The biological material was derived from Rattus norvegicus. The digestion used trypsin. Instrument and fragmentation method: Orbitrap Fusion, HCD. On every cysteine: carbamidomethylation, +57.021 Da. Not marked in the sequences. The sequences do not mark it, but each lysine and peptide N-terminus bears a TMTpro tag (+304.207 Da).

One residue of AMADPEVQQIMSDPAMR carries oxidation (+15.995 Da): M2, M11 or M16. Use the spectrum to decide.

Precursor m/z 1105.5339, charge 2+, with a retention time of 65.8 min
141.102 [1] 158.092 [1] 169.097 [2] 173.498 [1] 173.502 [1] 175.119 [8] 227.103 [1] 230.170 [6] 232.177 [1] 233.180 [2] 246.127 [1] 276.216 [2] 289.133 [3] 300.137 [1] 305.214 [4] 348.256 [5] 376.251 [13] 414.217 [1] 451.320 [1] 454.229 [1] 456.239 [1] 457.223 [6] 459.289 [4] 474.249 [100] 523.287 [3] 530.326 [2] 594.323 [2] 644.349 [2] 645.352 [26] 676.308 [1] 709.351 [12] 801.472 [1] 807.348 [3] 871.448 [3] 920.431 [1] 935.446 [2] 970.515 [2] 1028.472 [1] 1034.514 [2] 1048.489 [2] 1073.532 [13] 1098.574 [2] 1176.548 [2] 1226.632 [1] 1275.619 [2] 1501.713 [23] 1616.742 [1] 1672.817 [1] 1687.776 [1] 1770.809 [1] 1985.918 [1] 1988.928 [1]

Localized to M2: AM(ox)ADPEVQQIMSDPAMR. With the modification on M2 there is a fit to b2 at 523.287, b4 at 709.351 and y13 at 1501.713; with it on M11 there is not. The observation of y4 at 474.249, b2 at 523.287 and b4 at 709.351 is consistent with M2 and inconsistent with M16.

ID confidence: confident, 99%
Assigned peaks: 141.102 (internal PA-CO), 158.092 (y1-NH3), 169.097 (internal PA), 175.119 (y1), 227.103 (internal PE), 289.133 (y2-NH3), 300.137 (internal PAM), 305.214 (cleaved tag), 348.256 (a1), 376.251 (b1), 454.229 (internal PEVQ), 456.239 (y4-H2O), 457.223 (y4-NH3), 459.289 (b2-CH4SO), 474.249 (y4), 523.287 (b2), 530.326 (b3-CH4SO), 594.323 (b3), 645.352 (b4-CH4SO), 676.308 (y6), 709.351 (b4), 807.348 (y7), 871.448 (b6-CH4SO), 920.431 (y8), 935.446 (b6), 970.515 (b7-CH4SO), 1034.514 (b7), 1048.489 (y9), 1073.532 (parent-CH4SO(2+)), 1098.574 (b8-CH4SO), 1176.548 (y10), 1226.632 (b9-CH4SO), 1275.619 (y11), 1501.713 (y13), 1616.742 (y14), 1672.817 (b13-CH4SO), 1687.776 (y15), 1770.809 (y16-CH4SO)